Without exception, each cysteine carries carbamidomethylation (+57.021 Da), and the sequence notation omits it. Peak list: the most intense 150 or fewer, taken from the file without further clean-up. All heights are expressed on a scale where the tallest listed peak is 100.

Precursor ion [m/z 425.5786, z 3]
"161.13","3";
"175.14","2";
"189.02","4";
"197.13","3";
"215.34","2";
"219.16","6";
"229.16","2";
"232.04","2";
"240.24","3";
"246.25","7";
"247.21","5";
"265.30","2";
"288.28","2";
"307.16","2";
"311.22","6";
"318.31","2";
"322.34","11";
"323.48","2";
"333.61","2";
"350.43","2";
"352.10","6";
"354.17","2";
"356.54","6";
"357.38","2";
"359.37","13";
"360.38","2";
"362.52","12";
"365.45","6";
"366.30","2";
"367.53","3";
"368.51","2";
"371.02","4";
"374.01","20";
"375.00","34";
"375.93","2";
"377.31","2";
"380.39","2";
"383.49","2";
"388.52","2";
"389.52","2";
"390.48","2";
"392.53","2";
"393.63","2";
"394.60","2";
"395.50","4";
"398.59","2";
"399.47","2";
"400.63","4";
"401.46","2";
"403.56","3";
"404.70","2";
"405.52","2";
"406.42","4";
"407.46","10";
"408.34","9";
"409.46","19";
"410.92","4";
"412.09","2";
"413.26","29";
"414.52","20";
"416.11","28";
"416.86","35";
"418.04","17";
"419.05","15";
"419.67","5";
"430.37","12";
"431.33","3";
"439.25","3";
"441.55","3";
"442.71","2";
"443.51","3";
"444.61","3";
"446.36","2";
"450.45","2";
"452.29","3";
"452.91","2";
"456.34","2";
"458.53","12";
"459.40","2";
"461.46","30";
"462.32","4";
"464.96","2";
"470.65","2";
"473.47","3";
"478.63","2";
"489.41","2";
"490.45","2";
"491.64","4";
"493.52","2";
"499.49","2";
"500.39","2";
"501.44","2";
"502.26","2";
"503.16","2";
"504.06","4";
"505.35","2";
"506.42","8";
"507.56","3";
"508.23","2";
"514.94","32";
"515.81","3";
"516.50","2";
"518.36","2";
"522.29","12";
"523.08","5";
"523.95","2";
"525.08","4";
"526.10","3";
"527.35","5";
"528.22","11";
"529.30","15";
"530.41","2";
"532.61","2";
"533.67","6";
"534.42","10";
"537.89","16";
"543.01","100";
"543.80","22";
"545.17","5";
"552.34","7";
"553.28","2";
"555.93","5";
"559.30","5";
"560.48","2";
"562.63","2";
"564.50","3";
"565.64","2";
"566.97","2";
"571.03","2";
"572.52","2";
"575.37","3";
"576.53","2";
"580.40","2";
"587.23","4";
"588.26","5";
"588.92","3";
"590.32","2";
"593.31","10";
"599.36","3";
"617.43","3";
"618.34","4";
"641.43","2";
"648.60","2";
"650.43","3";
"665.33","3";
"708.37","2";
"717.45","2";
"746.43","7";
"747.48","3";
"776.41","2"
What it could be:
- FVKQDQVAIAR [0.99]
PTMs: none
Elemental formula: C57H95N17O16
Theoretical neutral mass: 1273.7143 Da
Precursor mass error: -0.2 ppm
Share of listed intensity explained: 23%
Neutral mass: 1273.714 Da
Order not shown by the fragments: F1-V2, Q4-D5
Ions assigned: y1 (175.14) | y2 (246.25) | y3 (359.37) | y3 isotope (360.38) | b6^2 (374.01) | b3 (375.00) | b3 isotope (375.93) | y4-NH3 (413.26) | b7-H2O^2 (414.52) | y4 (430.37) | y4 isotope (431.33) | y9^2 (514.94) | y5 (529.30) | y5 isotope (530.41) | b5 (618.34) | b6 (746.43) | b6 isotope (747.48)

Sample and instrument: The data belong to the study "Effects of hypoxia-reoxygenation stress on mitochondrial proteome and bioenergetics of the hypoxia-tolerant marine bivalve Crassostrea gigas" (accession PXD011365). Organism(s): Magallana gigas. The sample: material: gill mitochondria; extract: phosphoprotein-enriched mitochondrial proteins. Proteins were digested with trypsin. Fragments were measured at unit resolution, so match them within 0.5 m/z.